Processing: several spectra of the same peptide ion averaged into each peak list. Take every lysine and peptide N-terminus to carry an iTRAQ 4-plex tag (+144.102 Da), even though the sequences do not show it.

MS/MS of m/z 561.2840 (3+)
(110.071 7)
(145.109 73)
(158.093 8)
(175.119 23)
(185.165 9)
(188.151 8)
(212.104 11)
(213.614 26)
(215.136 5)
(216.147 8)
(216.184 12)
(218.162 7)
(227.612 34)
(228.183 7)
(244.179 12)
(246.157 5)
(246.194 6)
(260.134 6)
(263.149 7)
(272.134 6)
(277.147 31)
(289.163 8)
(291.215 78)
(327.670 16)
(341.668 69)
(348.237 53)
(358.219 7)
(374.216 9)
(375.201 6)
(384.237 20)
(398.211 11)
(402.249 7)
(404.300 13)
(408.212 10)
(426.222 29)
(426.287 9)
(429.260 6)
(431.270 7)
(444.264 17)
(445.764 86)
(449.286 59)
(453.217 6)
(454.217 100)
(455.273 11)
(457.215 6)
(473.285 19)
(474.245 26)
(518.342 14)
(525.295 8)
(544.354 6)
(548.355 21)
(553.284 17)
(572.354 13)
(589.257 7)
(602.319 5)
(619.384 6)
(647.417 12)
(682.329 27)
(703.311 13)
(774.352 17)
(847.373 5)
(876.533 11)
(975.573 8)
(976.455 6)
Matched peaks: 110.07: imm(H) | 145.11: intact tag | 158.09: y1-NH3 | 175.12: y1 | 227.61: b3++ | 260.13: b1 | 272.13: y2-NH3 | 277.15: b4++ | 289.16: y2 | 341.67: b5++ | 398.21: b6++ | 426.22: a3 | 454.22: b3 | 457.22: y4-NH3 | 474.25: y4 | 525.30: a4 | 553.28: b4 | 682.33: b5 | 703.31: y6 | 774.35: y7
First choice: N[Deamidated]GHVEIIANDQGNR [99%]
Modified residues: deamidation on N1 | Chemical formula: C66[13C]3H112N23[15N]O25 | Theoretical neutral mass: 1680.8301 Da | Order taken from the database: G2-H3, N9-D10, Q11-G12

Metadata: The biological source of the sample is Arabidopsis thaliana. The method of fragmentation was HCD.